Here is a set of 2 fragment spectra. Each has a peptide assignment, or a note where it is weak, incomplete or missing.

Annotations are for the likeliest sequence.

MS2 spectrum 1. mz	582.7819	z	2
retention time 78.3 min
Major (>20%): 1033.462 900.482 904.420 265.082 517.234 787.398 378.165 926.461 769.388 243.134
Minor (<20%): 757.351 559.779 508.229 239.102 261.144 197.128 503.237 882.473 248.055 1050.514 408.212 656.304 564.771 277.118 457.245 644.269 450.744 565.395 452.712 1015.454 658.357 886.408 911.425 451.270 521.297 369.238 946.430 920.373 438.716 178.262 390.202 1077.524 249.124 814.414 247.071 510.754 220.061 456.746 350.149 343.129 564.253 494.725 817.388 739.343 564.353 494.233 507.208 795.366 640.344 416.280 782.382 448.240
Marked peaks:
| m/z | ion |
|---|---|
| 1033.462 | b8 |
| 904.420 | b7 |
| 517.234 | b8++ |
| 787.398 | y6 |
| 378.165 | b3 |
| 769.388 | y6-H2O |
| 243.134 | y2-H2O |
| 757.351 | b6 |
| 508.229 | b8-H2O++ |
| 261.144 | y2 |
| 408.212 | y3 |
| 277.118 | internal-FE |
| 644.269 | b5 |
| 452.712 | b7++ |
| 1015.454 | b8-H2O |
| 658.357 | y5 |
| 886.408 | b7-H2O |
| 521.297 | y4 |
| 390.202 | y3-H2O |
| 249.124 | b2 |
| 739.343 | b6-H2O |
| 507.208 | b4 |
| 640.344 | y5-H2O |
Peptide: TFEEHLFEI
Posterior probability: 0.45
Other contenders: TFEELHFEI, probability 0.30

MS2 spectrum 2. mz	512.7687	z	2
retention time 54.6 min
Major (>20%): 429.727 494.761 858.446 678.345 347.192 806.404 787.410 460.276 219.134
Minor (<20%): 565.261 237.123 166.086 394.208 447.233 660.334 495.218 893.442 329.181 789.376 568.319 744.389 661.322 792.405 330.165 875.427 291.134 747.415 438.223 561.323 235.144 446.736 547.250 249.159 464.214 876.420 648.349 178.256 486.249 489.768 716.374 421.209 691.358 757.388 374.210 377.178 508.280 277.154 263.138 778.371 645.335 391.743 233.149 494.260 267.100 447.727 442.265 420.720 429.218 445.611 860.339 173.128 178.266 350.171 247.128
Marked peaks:
| m/z | ion |
|---|---|
| 678.345 | b6 |
| 347.192 | y3 |
| 806.404 | b7 |
| 460.276 | y4 |
| 219.134 | y2 |
| 565.261 | b5 |
| 660.334 | b6-H2O |
| 893.442 | b8 |
| 329.181 | y3-H2O |
| 789.376 | b7-NH3 |
| 744.389 | y7-H2O |
| 661.322 | b6-NH3 |
| 330.165 | y3-NH3 |
| 875.427 | b8-H2O |
| 561.323 | y5 |
| 235.144 | a2 |
| 547.250 | b5-H2O |
| 464.214 | b4 |
| 263.138 | b2 |
| 442.265 | y4-H2O |
| 350.171 | b3 |
Peptide: VYSNTIQSI
Posterior probability: 0.50
Other contenders: VYSNTIQSL, probability 0.50

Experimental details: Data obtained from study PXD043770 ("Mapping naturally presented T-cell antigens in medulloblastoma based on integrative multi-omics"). Species sampled: Homo sapiens. Recorded for this sample: material: brain tumor tissue; clinical group: medulloblastoma; extract: HLA class I immunoprecipitation (W6/32). No protease was added before measurement. Instrument: Orbitrap Fusion Lumos (fragmentation by CID).